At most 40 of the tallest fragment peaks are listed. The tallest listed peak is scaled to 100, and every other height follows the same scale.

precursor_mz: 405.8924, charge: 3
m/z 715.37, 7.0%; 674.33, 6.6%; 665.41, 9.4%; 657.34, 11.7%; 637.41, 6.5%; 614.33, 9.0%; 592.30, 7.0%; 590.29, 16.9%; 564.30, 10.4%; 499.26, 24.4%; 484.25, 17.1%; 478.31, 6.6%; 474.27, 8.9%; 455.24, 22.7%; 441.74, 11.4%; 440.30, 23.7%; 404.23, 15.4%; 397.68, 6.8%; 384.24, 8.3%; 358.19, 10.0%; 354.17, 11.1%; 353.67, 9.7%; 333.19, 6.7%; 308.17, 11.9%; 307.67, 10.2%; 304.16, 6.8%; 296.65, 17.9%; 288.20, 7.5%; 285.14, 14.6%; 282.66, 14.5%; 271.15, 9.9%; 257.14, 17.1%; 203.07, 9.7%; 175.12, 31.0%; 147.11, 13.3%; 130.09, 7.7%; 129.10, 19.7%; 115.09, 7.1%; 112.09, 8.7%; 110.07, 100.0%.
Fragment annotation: 112.09 (immonium R-NH3), 175.12 (y1), 333.19 (y3), 404.23 (y4), 478.31 (b4-NH3), 590.29 (y6)
First choice: KRPLMGEAASR
Estimated confidence: 0.90
Other contenders: -
Modified residues: none; Calculated monoisotopic mass: 1214.6554 Da; Explained intensity: 15%; Cleavages seen: 4 of 10; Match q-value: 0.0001; From protein: UDP-N-acetylmuramoyl-L-alanyl-D-glutamate--2,6-diaminopimelate ligase (murE, A0A857DM54); Precursor neutral mass: 1214.655 Da; Residues whose order the peaks leave open: K1-M5, G6-E7, A9-S10

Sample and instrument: Source species: Dehalobacter restrictus. Digested with trypsin. The spectra come from Orbitrap Exploris 480, and fragmentation was by HCD.